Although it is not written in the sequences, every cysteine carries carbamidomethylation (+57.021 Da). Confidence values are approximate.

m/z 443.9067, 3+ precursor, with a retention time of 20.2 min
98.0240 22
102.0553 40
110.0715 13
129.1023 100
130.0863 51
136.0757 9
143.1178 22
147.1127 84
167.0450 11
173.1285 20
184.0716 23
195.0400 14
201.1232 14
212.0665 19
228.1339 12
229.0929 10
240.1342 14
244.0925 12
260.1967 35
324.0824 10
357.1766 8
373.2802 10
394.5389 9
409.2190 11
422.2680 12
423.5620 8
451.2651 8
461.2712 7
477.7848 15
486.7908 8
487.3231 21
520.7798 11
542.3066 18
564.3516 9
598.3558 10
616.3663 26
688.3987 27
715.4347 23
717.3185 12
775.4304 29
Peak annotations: y1 147.1127, y2 260.1967, y3 373.2802, y4 487.3231, y5 616.3663, y6 715.4347, y7^2 422.2680, y8^2 486.7908, b2 229.0929, y1-H2O 129.1023, y1-NH3 130.0863, y5-H2O 598.3558, y8-H2O^2 477.7848, y9-H2O^2 542.3066, b2-NH3 212.0665, internal-NL 228.1339, internal-NE 244.0925, internal-ENL 357.1766, immonium E 102.0553
Shortlist:
1. NNEEKVENLIK (confident, 99%)
Elemental formula: C56H96N16O21; Error: +3.5 ppm; Backbone bonds with an ion: 9 of 10; Protein match: Aldehyde-alcohol dehydrogenase (Cthe_0423, A3DCI2); Observed mass: 1328.698 Da; Stretches of unproven order: none

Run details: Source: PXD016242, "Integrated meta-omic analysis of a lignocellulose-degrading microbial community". Recorded for this sample: organism: SEM1b microbial consortium (Ruminiclostridium thermocellum, Coprothermobacter proteolyticus, Methanothermobacter thermautotrophicus and others); material: cells from culture; medium: spruce cellulose medium; time: 23 h. Enzyme used for proteolysis: trypsin. MS2 spectra: HCD, acquired on Q Exactive.